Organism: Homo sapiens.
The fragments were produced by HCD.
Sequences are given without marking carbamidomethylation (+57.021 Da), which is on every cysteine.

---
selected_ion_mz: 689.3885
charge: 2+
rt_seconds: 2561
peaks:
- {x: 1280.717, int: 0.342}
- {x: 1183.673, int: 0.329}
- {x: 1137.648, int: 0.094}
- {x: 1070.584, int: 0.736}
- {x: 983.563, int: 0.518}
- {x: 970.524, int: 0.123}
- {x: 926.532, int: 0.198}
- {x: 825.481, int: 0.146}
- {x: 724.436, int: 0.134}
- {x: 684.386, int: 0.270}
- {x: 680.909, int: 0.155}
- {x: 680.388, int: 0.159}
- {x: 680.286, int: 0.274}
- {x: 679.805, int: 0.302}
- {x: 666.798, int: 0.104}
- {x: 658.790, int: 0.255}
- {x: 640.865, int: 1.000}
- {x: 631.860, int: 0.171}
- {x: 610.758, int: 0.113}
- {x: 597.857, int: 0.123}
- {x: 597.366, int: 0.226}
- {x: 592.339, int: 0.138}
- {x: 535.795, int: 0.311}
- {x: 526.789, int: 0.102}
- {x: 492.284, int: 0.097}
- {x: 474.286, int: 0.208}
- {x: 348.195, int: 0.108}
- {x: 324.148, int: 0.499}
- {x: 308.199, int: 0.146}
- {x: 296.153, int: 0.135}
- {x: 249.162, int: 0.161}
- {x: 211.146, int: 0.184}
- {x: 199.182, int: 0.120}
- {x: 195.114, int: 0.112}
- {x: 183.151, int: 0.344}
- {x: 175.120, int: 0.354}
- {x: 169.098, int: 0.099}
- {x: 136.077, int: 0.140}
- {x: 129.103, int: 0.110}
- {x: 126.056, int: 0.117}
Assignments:
y1	175.120
y3	474.286
y5	724.436
y6	825.481
y7	926.532
y8	983.563
y8 2+	492.284
y9	1070.584
y9 2+	535.795
y10	1183.673
y10 2+	592.339
y11	1280.717
y11 2+	640.865
b2	195.114
b3	308.199
y9-H2O 2+	526.789
y11-H2O 2+	631.860
parent-H2O 2+	680.388
internal PL-CO	183.151
internal PL	211.146
Best match: PPLSGTTHIWIR
Probability correct: 99%
Runners-up: -
Modifications: none; Calculated mass: 1376.7565 Da; Precursor mass error: +4.3 ppm; Intensity explained: 62%; Bonds covered: 9 of 11